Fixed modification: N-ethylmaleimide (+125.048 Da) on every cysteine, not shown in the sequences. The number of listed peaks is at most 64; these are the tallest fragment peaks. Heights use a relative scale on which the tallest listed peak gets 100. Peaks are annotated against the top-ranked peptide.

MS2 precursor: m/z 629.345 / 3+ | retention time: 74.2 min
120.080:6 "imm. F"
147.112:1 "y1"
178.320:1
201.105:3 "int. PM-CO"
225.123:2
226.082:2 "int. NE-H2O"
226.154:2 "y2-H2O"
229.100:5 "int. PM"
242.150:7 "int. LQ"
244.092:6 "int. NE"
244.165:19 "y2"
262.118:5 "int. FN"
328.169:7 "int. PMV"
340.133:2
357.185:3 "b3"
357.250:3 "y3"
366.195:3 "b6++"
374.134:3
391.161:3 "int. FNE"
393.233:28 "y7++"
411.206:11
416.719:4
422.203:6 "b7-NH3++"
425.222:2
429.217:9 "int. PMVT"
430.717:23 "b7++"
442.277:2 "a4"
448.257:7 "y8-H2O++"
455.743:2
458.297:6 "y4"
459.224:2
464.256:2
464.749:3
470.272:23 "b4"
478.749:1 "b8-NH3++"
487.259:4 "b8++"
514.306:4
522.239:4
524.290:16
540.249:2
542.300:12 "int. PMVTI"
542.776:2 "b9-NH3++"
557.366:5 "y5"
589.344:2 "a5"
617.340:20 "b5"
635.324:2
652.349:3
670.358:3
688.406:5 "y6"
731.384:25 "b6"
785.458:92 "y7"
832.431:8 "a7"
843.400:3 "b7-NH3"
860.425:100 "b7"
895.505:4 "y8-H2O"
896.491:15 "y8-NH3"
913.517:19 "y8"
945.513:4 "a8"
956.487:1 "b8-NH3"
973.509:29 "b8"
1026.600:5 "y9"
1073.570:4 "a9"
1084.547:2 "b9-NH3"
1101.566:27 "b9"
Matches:
  REAIFNELQPMVTIPK, 0.99
Modifications: none
Formula: C85H140N22O24S
Matched intensity: 90%
Bond coverage: 13 of 15
Taxon: Rhodotorula toruloides
Observed mass: 1885.013 Da
Order taken from the database: R1-A3

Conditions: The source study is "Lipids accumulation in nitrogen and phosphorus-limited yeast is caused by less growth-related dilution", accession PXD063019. The study covers Yarrowia lipolytica and Rhodotorula toruloides. Enzymatic digestion was performed using trypsin. The fragmentation method was HCD.